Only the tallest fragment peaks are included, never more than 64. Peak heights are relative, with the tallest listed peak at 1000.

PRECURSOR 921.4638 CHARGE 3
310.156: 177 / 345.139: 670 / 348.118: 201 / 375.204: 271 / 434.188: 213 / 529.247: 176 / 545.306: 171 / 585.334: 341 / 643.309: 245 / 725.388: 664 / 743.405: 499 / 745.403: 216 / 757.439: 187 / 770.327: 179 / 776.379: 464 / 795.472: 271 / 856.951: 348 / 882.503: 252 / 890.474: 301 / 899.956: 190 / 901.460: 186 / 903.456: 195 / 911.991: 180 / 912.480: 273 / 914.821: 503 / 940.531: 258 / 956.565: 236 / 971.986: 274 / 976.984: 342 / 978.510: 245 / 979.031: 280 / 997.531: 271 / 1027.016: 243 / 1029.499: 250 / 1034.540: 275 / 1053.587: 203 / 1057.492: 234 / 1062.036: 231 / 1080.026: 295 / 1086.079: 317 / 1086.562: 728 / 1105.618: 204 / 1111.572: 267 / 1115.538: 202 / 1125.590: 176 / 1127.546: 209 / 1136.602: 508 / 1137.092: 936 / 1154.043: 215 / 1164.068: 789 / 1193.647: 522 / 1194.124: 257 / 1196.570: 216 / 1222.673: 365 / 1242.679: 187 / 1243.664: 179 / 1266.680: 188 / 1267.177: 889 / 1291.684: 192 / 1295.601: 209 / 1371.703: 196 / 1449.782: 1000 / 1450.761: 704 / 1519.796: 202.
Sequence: EGK(+226.08)DNPFLSVPNLQDSPIPEALR (prob. 35%)
Observed mass: 2761.370 Da
Peak assignments:
| m/z | ion |
|---|---|
| 434.19 | b6(2+) |
| 585.33 | y5 |
| 725.39 | y13(2+) |
| 795.47 | y7 |
| 882.50 | y8 |
| 997.53 | y9 |
| 1111.57 | y20(2+) |
| 1125.59 | y10 |
| 1295.60 | b10-H2O |
| 1449.78 | y13 |

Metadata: Sample species: Myxococcus xanthus. Cells with biotin 100 µM and cephalexin 35 µg/ml for 4 h; RIPA lysis, streptavidin bead enrichment, on-bead trypsin digest, C18 desalting; nanoLC C18 40 min gradient, Orbitrap Exploris 480, data-dependent acquisition. Recorded for this sample: material: cells; treatment: biotin 100 µM and cephalexin 35 µg/ml; time: 4 h; medium: 1% CTT liquid medium; extract: streptavidin enrichment of biotinylated proteins, on-bead tryptic digest. Protein digestion was performed with trypsin. Spectra were recorded on Orbitrap Exploris 480 using HCD fragmentation.